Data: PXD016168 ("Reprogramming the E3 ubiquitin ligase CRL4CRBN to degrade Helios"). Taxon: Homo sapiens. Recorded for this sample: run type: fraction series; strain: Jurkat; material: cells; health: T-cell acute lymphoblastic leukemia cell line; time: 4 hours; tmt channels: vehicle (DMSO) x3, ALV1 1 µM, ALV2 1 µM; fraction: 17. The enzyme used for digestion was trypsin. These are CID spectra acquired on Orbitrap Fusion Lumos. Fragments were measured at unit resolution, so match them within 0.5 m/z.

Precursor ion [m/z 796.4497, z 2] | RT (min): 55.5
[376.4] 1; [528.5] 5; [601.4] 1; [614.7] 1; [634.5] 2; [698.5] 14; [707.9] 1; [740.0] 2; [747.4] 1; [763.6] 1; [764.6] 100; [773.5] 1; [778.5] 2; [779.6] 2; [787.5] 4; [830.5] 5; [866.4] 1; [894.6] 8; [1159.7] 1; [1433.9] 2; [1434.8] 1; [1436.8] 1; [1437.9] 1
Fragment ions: 376.4: y_1, 528.5: y_6++, 601.4: y_4, 698.5: y_5, 740.0: y_9++, 787.5: parent-H2O++, 894.6: b_5, 1159.7: b_8
Sequence: (+42.01)-AFM(+15.99)EK(+229.16)PPAGK(+229.16) 0.99
Modifications: acetylation on the N-terminus, oxidation on M3, a TMT 6/10/11-plex tag on K5 and a TMT 6/10/11-plex tag on K10; Error: +0.2 ppm; Explained intensity: 23%; Backbone bonds with an ion: 6 of 9; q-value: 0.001; Protein: PX domain-containing protein kinase-like protein (PXK, Q7Z7A4); Precursor neutral mass: 1590.885 Da